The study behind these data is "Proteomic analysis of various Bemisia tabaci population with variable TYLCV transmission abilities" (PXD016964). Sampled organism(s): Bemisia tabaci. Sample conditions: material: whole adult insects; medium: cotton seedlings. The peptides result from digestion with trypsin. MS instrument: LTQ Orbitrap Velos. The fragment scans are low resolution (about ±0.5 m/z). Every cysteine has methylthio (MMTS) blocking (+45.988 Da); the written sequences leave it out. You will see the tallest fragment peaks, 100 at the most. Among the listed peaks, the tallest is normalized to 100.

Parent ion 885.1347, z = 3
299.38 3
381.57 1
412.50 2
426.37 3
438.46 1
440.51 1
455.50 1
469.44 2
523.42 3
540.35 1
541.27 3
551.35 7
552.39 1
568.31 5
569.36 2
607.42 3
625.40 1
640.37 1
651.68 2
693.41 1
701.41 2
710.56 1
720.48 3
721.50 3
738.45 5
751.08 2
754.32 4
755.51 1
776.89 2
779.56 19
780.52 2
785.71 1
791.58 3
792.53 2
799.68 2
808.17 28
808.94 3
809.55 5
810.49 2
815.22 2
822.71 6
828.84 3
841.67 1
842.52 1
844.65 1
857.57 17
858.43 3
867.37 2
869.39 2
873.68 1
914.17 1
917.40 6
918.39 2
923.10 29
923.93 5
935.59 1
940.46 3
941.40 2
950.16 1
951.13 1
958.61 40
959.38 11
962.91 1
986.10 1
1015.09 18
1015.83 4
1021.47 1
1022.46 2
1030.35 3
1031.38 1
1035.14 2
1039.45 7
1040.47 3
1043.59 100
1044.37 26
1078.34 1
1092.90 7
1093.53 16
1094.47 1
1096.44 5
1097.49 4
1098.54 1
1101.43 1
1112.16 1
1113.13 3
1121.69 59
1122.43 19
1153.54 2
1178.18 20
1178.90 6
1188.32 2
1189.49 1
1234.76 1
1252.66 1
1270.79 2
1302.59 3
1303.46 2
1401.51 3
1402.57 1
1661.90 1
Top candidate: IGQLGVGLAMVGGVVNSALYNVDGGHR (firm, 99%)
Modified residues: none
Molecular formula: C115H189N35O35S
Calculated monoisotopic mass: 2652.3806 Da
Bond coverage: 18 of 26
Protein: Prohibitin (BEMITA_LOCUS8587, A0A9P0AEE0)
Protein's organism: Bemisia tabaci
Observed mass: 2652.382 Da
Peak assignments: 1043.59 (y21^2+) | 1121.69 (y23^2+) | 958.61 (y19^2+) | 923.10 (y18^2+) | 808.17 (y16^2+) | 1178.18 (y24^2+) | 779.56 (y15^2+) | 1015.09 (y20^2+) | 857.57 (y17^2+) | 1093.53 (y22^2+) | 1039.45 (b11) | 917.40 (y8) | 809.55 (b9) | 738.45 (b8) | 568.31 (b6) | 1096.44 (b12) | 754.32 (y7) | 1097.49 (b12 M+1) | 720.48 (b8-18) | 1040.47 (b11 M+1) | 1030.35 (y9) | 426.37 (y4) | 541.27 (y5) | 940.46 (b10) | 1302.59 (y12) | 607.42 (b7-18) | 1401.51 (y13) | 791.58 (b9-18) | 1303.46 (y12 M+1) | 701.41 (y13^2+) | 751.08 (y14^2+) | 1022.46 (b11-17) | 918.39 (y8 M+1) | 569.36 (b6 M+1) | 810.49 (b9 M+1) | 941.40 (b10 M+1) | 1031.38 (y9 M+1) | 755.51 (y7 M+1) | 1402.57 (y13 M+1)